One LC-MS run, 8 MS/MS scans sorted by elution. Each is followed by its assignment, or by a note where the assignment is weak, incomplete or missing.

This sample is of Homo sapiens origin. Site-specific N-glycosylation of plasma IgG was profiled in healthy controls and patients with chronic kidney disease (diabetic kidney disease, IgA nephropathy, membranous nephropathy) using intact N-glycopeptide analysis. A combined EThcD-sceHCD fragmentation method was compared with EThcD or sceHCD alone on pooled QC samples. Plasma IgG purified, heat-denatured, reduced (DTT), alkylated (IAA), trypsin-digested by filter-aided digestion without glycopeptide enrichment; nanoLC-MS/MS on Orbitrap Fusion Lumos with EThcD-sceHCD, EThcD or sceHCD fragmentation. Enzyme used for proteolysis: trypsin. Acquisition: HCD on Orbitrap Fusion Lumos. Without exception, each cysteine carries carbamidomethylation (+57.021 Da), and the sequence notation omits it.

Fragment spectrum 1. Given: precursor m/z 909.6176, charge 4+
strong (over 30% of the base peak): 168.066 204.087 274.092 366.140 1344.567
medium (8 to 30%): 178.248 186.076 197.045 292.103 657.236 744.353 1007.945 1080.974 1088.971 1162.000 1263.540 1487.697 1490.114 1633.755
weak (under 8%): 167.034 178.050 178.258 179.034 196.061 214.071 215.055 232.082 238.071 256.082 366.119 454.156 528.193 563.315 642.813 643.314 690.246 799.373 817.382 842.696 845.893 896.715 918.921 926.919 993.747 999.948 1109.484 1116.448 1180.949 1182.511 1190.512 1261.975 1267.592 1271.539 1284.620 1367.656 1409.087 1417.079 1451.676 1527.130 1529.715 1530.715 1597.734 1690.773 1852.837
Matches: unidentified

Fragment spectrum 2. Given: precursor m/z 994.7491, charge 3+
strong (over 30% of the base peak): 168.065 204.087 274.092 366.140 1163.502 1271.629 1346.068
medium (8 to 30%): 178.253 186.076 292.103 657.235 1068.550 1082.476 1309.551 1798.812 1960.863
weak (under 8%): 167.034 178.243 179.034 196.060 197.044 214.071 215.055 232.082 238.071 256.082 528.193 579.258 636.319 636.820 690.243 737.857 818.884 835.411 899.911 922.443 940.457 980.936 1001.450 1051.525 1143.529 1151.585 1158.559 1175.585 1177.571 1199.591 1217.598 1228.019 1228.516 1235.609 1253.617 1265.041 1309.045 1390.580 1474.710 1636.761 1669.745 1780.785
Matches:
1. KTLFCN[Glycan:HexNAc4Hex5NeuAc1]ASK, probability 90%
Mods: an N-glycan of composition HexNAc4Hex5NeuAc1 on N6
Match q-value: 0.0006
Annotated peaks:
168.07  HexNAc-2H2O
186.08  HexNAc-H2O
204.09  HexNAc
274.09  NeuAc-H2O
292.10  NeuAc
366.14  HexHexNAc
528.19  Hex2HexNAc
579.26  y5
636.32  Y1^2
636.82  Y1^2 13C
657.24  HexHexNAcNeuAc
737.86  Y2^2
818.88  Y3^2
835.41  b7
899.91  Y4^2
922.44  b8
940.46  y8
980.94  Y5^2
1068.55  Y0
1271.63  Y1
1474.71  Y2
1636.76  Y3
1798.81  Y4
1960.86  Y5

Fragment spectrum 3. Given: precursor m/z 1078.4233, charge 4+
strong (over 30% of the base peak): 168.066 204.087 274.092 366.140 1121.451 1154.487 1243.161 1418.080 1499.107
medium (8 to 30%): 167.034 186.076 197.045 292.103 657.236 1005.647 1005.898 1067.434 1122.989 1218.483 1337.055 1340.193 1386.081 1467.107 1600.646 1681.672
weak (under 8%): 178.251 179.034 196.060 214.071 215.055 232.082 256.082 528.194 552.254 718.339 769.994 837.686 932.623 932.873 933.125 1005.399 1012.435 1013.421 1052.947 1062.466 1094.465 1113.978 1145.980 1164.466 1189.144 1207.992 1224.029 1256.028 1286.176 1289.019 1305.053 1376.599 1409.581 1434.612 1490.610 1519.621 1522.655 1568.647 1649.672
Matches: not identified

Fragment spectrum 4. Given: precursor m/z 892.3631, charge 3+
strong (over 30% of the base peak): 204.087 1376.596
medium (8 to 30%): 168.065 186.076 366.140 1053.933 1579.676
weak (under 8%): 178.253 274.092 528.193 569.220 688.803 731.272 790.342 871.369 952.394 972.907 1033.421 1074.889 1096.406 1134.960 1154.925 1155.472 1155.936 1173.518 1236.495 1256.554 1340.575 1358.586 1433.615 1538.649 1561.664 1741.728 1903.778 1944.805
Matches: no peptide assigned

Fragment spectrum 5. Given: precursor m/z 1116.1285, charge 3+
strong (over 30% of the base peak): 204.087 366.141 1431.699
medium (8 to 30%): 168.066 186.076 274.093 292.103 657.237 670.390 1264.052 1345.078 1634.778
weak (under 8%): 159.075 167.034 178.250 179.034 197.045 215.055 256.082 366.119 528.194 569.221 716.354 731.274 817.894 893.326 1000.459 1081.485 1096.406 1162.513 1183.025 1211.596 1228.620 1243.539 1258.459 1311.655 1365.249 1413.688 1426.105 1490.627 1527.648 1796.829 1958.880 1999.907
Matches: no confident match

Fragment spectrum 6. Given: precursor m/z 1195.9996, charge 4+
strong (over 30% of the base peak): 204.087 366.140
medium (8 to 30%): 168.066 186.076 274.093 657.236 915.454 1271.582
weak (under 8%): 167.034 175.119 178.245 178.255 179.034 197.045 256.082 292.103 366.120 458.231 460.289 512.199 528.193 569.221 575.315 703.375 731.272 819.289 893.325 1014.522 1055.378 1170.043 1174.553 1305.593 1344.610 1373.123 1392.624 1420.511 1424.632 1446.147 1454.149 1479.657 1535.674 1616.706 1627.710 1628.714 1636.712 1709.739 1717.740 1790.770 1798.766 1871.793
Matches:
1. GLTFQQNASSMCVPDQDTAIR plus an N-glycan near 2442 Da; its composition is open, probability 90%
Annotated peaks:
168.07  HexNAc-2H2O
175.12  y1
186.08  HexNAc-H2O
204.09  HexNAc
366.14  HexHexNAc
458.23  y8^2
460.29  y4
512.20  HexHexNAcFuc
528.19  Hex2HexNAc
575.32  y5
703.38  y6
915.45  y8
1014.52  y9
1170.04  Y0^2
1174.55  y10
1271.58  Y1^2
1305.59  y11
1344.61  Y1+Fuc^2
1373.12  Y2^2
1392.62  y12
1424.63  b13
1446.15  Y2+Fuc^2
1454.15  Y3^2
1479.66  y13
1636.71  b15

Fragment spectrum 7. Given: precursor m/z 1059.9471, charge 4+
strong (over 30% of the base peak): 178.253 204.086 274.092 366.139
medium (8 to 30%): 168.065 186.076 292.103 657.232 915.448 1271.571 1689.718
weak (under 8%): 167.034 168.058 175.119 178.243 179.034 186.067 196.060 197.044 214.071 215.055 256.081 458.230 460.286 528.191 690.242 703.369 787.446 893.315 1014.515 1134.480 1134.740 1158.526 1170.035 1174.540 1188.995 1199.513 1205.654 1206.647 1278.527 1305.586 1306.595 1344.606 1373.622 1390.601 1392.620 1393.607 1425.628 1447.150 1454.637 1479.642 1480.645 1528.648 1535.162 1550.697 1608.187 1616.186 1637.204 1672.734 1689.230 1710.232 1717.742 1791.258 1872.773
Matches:
1. GLTFQQN[Glycan:HexNAc4Hex4Fuc1NeuAc1]ASSMCVPDQDTAIR, probability 90%
Mods: an N-glycan of composition HexNAc4Hex4Fuc1NeuAc1 on N7
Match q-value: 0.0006
Annotated peaks:
168.07  HexNAc-2H2O
175.12  y1
186.08  HexNAc-H2O
204.09  HexNAc
274.09  NeuAc-H2O
292.10  NeuAc
366.14  HexHexNAc
458.23  y8^2
460.29  y4
528.19  Hex2HexNAc
657.23  HexHexNAcNeuAc
703.37  y6
915.45  y8
1014.52  y9
1170.04  Y0^2
1174.54  y10
1271.57  Y1^2
1305.59  y11
1306.60  y11 13C
1344.61  Y1+Fuc^2
1392.62  y12
1479.64  y13
1480.65  y13 13C
1535.16  Y4^2
1550.70  y14
1616.19  Y5^2

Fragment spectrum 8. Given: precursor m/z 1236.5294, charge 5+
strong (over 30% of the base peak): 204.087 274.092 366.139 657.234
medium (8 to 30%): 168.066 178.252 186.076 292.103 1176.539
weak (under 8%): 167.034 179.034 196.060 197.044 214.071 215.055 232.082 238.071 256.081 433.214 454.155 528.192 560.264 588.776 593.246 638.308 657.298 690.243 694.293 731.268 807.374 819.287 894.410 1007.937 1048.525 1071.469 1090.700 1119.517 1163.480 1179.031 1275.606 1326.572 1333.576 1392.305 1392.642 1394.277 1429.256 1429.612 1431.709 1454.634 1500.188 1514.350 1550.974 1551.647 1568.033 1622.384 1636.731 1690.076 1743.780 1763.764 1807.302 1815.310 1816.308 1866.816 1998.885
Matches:
1. LSVDKDQYVEPEN[Glycan:HexNAc4Hex5NeuAc2]VTIQCDSGYGVVGPQSITCSGNR at M+2, probability 90%
Mods: an N-glycan of composition HexNAc4Hex5NeuAc2 on N13
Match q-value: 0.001
Annotated peaks:
168.07  HexNAc-2H2O
186.08  HexNAc-H2O
204.09  HexNAc
274.09  NeuAc-H2O
292.10  NeuAc
366.14  HexHexNAc
433.21  y4
528.19  Hex2HexNAc
560.26  y10^2
588.78  y11^2
593.25  y5
638.31  y12^2
657.23  HexHexNAcNeuAc
694.29  y6
807.37  y7
894.41  y8
1048.53  b9
1071.47  y20^2
1119.52  y10
1176.54  y11
1275.61  y12
1392.31  Y1^3
1392.64  Y1^3 13C
1431.71  y14
1568.03  Y4^3